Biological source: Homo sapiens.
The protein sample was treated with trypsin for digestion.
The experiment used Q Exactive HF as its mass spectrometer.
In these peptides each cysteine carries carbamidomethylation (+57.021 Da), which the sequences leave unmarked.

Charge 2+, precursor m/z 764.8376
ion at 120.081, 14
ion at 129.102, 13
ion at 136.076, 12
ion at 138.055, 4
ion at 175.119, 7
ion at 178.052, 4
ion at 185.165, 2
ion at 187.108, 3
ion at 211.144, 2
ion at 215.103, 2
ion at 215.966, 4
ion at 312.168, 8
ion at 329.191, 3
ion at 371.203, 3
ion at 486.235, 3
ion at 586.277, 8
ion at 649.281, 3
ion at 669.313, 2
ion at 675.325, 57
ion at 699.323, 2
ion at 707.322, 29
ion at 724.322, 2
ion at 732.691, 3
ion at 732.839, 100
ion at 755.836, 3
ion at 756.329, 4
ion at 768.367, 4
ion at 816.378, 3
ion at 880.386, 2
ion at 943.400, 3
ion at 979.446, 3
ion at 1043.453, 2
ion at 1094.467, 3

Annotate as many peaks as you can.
[(120.081, "imm(F)"), (136.076, "imm(Y)"), (175.119, "y1"), (187.108, "a2"), (215.103, "b2"), (312.168, "y3-NH3"), (329.191, "y3"), (371.203, "b3"), (486.235, "b4"), (586.277, "y5"), (649.281, "b5"), (669.313, "y6-CH4SO"), (675.325, "y11-CH4SO^2+"), (707.322, "y11^2+"), (732.839, "precursor-CH4SO^2+"), (755.836, "precursor-H2O^2+"), (756.329, "precursor-NH3^2+"), (816.378, "y7-CH4SO"), (880.386, "y7"), (943.400, "b7"), (979.446, "y8-CH4SO"), (1043.453, "y8"), (1094.467, "y9-CH4SO")]

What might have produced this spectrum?
1) DVRDYFM[+15.9949]PCPGR, probability 99%

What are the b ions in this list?
b2, b3, b4, b5 and b7.

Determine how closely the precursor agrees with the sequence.
Compared with the calculated m/z (764.8372), the error amounts to +0.5 ppm.

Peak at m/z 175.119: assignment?
The signal at m/z 175.119 is annotated y1: the last residue (R), charge 1+.